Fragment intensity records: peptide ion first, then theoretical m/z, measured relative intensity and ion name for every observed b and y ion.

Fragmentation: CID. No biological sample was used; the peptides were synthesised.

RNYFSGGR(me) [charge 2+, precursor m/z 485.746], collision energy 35
189.135:33 <y1+>
246.156:3 <y2+>
271.151:10 <b2+>
291.145:1 <b4++>
303.178:9 <y3+>
334.661:3 <b5++>
390.210:28 <y4+>
391.683:5 <b7++>
407.696:4 <y7++>
434.215:11 <b3+>
537.278:36 <y5+>
581.283:25 <b4+>
668.315:21 <b5+>
700.341:70 <y6+>
725.337:30 <b6+>
782.358:100 <b7+>
814.384:96 <y7+>

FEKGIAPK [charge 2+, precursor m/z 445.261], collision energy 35
147.113:5 <y1+>
231.621:2 <b4++>
244.166:34 <y2+>
277.118:29 <b2+>
307.205:17 <y6++>
315.203:16 <y3+>
371.727:7 <y7++>
372.208:2 <b7++>
405.213:8 <b3+>
428.287:5 <y4+>
462.235:2 <b4+>
485.308:49 <y5+>
575.319:13 <b5+>
613.403:100 <y6+>
646.356:40 <b6+>
742.446:10 <y7+>
743.409:10 <b7+>

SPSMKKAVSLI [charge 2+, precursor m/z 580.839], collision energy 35
185.092:6 <b2+>
245.186:4 <y2+>
272.124:4 <b3+>
332.218:5 <y3+>
365.699:1 <b7++>
379.760:3 <y7++>
403.165:4 <b4+>
415.234:6 <b8++>
431.286:4 <y4+>
445.281:3 <y8++>
458.750:8 <b9++>
488.797:35 <y9++>
515.292:100 <b10++>
531.260:6 <b5+>
537.323:17 <y10++>
630.419:6 <y6+>
730.392:4 <b7+>
758.513:14 <y7+>
829.460:19 <b8+>
889.554:9 <y8+>
916.492:8 <b9+>
976.586:6 <y9+>
1029.576:4 <b10+>

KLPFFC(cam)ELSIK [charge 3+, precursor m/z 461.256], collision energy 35
147.113:7 <y1+>
230.660:4 <y4++>
242.186:23 <b2+>
243.657:5 <b4++>
260.197:9 <y2+>
295.181:4 <y5++>
317.192:28 <b5++>
339.239:5 <b3+>
347.229:36 <y3+>
375.197:73 <y6++>
397.207:100 <b6++>
448.731:31 <y7++>
486.307:73 <b4+>
518.270:25 <b8++>
522.265:11 <y8++>
561.786:15 <b9++>
570.792:66 <y9++>
589.356:88 <y5+>
618.328:23 <b10++>
627.334:3 <y10++>
633.376:34 <b5+>
749.386:75 <y6+>
793.407:5 <b6+>
896.455:2 <y7+>
922.449:5 <b7+>

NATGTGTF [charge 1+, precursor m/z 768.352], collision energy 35
287.135:3 <b3+>
324.155:6 <y3+>
344.156:3 <b4+>
425.203:4 <y4+>
445.204:18 <b5+>
482.225:25 <y5+>
502.226:22 <b6+>
583.272:100 <y6+>
603.273:72 <b7+>
654.309:12 <y7+>

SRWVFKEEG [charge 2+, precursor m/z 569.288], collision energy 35
205.082:4 <y2+>
244.140:8 <b2+>
334.124:6 <y3+>
338.682:2 <b5++>
402.729:6 <b6++>
430.220:8 <b3+>
447.721:4 <y7++>
462.219:25 <y4+>
467.251:97 <b7++>
525.772:3 <y8++>
529.288:57 <b4+>
531.772:90 <b8++>
609.288:21 <y5+>
676.357:86 <b5+>
708.356:4 <y6+>
804.452:100 <b6+>
894.436:9 <y7+>
933.494:25 <b7+>

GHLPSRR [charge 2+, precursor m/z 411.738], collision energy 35
175.119:47 <y1+>
195.088:56 <b2+>
246.632:14 <b5++>
258.156:4 <y4++>
308.172:62 <b3+>
314.698:20 <y5++>
324.682:9 <b6++>
331.220:5 <y2+>
383.228:100 <y6++>
405.224:24 <b4+>
492.257:3 <b5+>
515.305:62 <y4+>
628.389:13 <y5+>
648.358:15 <b6+>
765.448:1 <y6+>

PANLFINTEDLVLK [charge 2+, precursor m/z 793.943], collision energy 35
260.197:9 <y2+>
283.140:30 <b3+>
359.265:7 <y3+>
396.224:23 <b4+>
409.237:3 <y7++>
466.258:2 <y8++>
472.349:18 <y4+>
543.293:46 <b5+>
587.376:11 <y5+>
596.335:3 <y10++>
652.877:5 <y11++>
656.377:36 <b6+>
709.898:14 <y12++>
716.419:19 <y6+>
745.417:8 <y13++>
770.420:39 <b7+>
817.467:28 <y7+>
871.467:4 <b8+>
931.509:90 <y8+>
1000.510:6 <b9+>
1044.594:100 <y9+>
1115.537:16 <b10+>
1191.662:86 <y10+>
1228.621:8 <b11+>
1304.746:13 <y11+>
1327.689:14 <b12+>
1418.789:10 <y12+>
1440.773:9 <b13+>

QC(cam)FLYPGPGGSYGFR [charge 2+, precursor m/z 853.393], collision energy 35
289.096:1 <b2+>
420.704:4 <y8++>
436.165:2 <b3+>
497.741:1 <y10++>
549.249:5 <b4+>
579.272:4 <y11++>
635.814:1 <y12++>
712.312:19 <b5+>
840.400:3 <y8+>
897.421:3 <y9+>
994.474:100 <y10+>
1157.537:17 <y11+>
1270.621:3 <y12+>
1417.690:3 <y13+>

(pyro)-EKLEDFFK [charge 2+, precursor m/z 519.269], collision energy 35
147.113:2 <y1+>
240.134:33 <b2+>
241.634:3 <b4++>
294.181:21 <y2+>
353.218:31 <b3+>
399.705:2 <y6++>
441.250:100 <y3+>
446.216:4 <b7++>
463.753:14 <y7++>
482.261:22 <b4+>
556.277:74 <y4+>
597.288:61 <b5+>
685.319:67 <y5+>
744.356:13 <b6+>
798.403:94 <y6+>
891.425:18 <b7+>